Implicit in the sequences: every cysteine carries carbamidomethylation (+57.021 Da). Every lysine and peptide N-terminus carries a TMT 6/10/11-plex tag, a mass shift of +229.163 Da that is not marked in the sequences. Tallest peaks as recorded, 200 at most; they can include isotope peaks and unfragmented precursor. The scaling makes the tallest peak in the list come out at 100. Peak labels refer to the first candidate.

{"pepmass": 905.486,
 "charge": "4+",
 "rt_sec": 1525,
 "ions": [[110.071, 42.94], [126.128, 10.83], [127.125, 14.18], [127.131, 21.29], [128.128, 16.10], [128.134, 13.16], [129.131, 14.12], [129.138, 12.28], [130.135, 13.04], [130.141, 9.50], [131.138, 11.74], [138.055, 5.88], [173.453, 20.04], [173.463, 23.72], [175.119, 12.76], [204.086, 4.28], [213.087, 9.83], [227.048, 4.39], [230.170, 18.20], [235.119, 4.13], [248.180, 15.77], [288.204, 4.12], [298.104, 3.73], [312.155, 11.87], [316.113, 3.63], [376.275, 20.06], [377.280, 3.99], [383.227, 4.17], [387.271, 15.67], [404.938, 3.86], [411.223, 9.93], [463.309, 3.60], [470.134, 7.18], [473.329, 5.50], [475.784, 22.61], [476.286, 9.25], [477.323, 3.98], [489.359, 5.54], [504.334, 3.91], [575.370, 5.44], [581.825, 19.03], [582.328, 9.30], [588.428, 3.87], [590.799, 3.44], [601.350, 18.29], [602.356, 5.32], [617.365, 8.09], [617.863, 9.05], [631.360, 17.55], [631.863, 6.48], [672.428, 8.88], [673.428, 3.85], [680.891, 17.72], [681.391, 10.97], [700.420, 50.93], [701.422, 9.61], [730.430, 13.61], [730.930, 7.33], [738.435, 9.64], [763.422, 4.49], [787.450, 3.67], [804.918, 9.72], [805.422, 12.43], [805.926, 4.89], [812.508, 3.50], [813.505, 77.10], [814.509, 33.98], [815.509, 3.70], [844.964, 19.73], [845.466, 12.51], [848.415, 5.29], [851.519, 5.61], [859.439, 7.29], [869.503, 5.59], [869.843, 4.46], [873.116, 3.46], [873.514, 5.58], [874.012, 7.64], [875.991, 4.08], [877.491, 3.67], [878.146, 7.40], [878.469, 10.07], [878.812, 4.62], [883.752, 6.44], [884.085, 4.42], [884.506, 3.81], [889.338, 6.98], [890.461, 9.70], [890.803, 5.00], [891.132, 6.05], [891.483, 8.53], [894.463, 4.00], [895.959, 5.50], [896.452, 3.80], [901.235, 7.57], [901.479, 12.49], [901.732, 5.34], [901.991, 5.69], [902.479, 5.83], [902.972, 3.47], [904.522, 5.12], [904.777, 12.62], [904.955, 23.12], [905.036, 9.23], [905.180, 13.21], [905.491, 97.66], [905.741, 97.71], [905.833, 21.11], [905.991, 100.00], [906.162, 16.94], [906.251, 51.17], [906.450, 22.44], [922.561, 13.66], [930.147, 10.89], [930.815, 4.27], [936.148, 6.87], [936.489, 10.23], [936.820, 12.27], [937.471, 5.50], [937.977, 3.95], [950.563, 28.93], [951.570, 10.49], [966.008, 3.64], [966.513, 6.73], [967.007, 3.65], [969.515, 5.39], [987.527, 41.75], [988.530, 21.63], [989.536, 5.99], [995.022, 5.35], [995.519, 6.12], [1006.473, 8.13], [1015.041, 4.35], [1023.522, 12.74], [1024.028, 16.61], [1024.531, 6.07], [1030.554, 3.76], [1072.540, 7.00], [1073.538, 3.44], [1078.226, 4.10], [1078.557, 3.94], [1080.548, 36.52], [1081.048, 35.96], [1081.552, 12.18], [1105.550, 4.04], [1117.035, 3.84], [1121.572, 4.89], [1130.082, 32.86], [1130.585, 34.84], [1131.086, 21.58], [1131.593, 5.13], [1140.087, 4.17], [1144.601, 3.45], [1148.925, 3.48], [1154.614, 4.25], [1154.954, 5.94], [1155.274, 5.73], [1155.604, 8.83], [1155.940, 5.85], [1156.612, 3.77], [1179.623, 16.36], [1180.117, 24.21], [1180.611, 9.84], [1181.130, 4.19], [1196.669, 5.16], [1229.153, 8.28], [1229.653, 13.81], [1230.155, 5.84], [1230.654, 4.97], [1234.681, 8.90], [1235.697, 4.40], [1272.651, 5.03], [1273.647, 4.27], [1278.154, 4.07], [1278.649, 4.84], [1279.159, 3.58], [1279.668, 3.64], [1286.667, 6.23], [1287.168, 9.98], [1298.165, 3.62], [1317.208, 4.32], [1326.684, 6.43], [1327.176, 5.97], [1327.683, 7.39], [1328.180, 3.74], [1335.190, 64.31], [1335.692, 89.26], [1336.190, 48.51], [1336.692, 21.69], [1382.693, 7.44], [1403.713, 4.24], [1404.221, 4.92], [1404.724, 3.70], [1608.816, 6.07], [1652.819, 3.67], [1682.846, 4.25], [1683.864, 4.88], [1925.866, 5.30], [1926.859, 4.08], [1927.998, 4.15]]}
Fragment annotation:
imm H: 110.07
tag reporter: 126.13
tag reporter: 127.13
tag reporter: 127.13
tag reporter: 128.13
tag reporter: 128.13
tag reporter: 129.13
tag reporter: 129.14
tag reporter: 130.14
tag reporter: 130.14
tag reporter: 131.14
y1: 175.12
PD internal: 213.09
intact tag: 230.17
HP internal: 235.12
y2: 288.20
PDV internal: 312.16
y3: 387.27
PDVV internal: 411.22
b7^2+: 475.78
b7^2+ iso1: 476.29
b9^2+: 581.83
b9^2+ iso1: 582.33
b4: 601.35
b4 iso1: 602.36
b10^2+: 631.36
b10^2+ iso1: 631.86
a5: 672.43
a5 iso1: 673.43
b11^2+: 680.89
b11^2+ iso1: 681.39
b5: 700.42
b5 iso1: 701.42
b12^2+: 730.43
b12^2+ iso1: 730.93
b13^2+: 787.45
b6: 813.51
b6 iso1: 814.51
b6 iso2: 815.51
y13^2+: 844.96
y13^2+ iso1: 845.47
b21^3+: 878.15
prec-17^4+: 901.24
prec-17^4+ iso1: 901.48
prec-17^4+ iso2: 901.73
prec-17^4+ iso3: 901.99
prec^4+: 905.49
prec^4+ iso1: 905.74
prec^4+ iso2: 905.99
y24^3+: 936.15
y24^3+ iso1: 936.49
y24^3+ iso2: 936.82
b7: 950.56
b7 iso1: 951.57
b17^2+: 966.01
y15^2+: 966.51
y15^2+ iso1: 967.01
y9-18: 969.52
y9: 987.53
y9 iso1: 988.53
y9 iso2: 989.54
y16^2+: 995.02
y16^2+ iso1: 995.52
y17^2+: 1023.52
y17^2+ iso1: 1024.03
y17^2+ iso2: 1024.53
b27^3+: 1078.23
b27^3+ iso1: 1078.56
y18^2+: 1080.55
y18^2+ iso1: 1081.05
y18^2+ iso2: 1081.55
y19-17^2+: 1121.57
y19^2+: 1130.08
y19^2+ iso1: 1130.59
y19^2+ iso2: 1131.09
y19^2+ iso3: 1131.59
y20^2+: 1179.62
y20^2+ iso1: 1180.12
y20^2+ iso2: 1180.61
y21^2+: 1229.15
y21^2+ iso1: 1229.65
y21^2+ iso2: 1230.16
y21^2+ iso3: 1230.65
y22-17^2+: 1278.15
y22-17^2+ iso1: 1278.65
y22-17^2+ iso2: 1279.16
y22-17^2+ iso3: 1279.67
y22^2+: 1286.67
y22^2+ iso1: 1287.17
y23-17^2+: 1326.68
y23-17^2+ iso1: 1327.18
y23-17^2+ iso2: 1327.68
y23-17^2+ iso3: 1328.18
y23^2+: 1335.19
y23^2+ iso1: 1335.69
y23^2+ iso2: 1336.19
y23^2+ iso3: 1336.69
y24^2+: 1403.71
y24^2+ iso1: 1404.22
y24^2+ iso2: 1404.72
Ranking: {"SLGNVIHPDVVVNGGQDQSKEPPYGADVLR": "confident, 99%"}
Modifications: only the fixed ones | Formula: C153[13C]8H258N42[15N]2O50 | Calculated monoisotopic mass: 3617.9208 Da | Bond coverage: 17 of 29 | Protein match: Isoleucine--tRNA ligase, mitochondrial (IARS2, Q9NSE4) | Taxon: Homo sapiens | Observed mass: 3617.915 Da | Residues whose order the peaks leave open: S1-N4, Q16-D17, Q18-E21, P22-D27

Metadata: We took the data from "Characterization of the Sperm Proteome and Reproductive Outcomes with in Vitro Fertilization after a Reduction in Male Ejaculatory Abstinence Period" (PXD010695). This one is from Homo sapiens. Conditions of this sample: material: sperm from semen; clinical group: normal. The protein sample was treated with trypsin for digestion. Setup: Orbitrap Fusion, HCD.